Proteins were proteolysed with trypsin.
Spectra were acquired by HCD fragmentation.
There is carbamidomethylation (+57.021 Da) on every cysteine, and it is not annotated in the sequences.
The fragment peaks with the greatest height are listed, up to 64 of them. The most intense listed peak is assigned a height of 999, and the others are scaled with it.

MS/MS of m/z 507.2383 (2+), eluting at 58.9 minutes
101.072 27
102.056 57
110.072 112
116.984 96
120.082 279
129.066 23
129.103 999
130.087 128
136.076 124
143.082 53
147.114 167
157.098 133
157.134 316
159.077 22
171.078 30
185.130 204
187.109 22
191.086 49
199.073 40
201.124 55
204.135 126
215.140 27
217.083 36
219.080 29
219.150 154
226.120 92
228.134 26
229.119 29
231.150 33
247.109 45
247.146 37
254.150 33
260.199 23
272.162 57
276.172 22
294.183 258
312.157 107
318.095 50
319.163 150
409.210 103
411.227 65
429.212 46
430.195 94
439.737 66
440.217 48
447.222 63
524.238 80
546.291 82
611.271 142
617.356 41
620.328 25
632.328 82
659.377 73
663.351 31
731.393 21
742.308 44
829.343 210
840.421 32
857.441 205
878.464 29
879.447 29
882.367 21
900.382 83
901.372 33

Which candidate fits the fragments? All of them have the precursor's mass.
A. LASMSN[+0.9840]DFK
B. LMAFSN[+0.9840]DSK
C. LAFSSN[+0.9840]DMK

A fits best.

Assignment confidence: 0.99
Identified fragments:
120.082  immonium F
129.103  y1-18
130.087  y1-17
147.114  y1
157.134  a2
185.130  b2
254.150  b3-18
272.162  b3
276.172  y2-18
294.183  y2
318.095  int(SN[+0.9840]D)
409.210  y3
524.238  y4
611.271  y5
742.308  y6
829.343  y7
882.367  y8-18
900.382  y8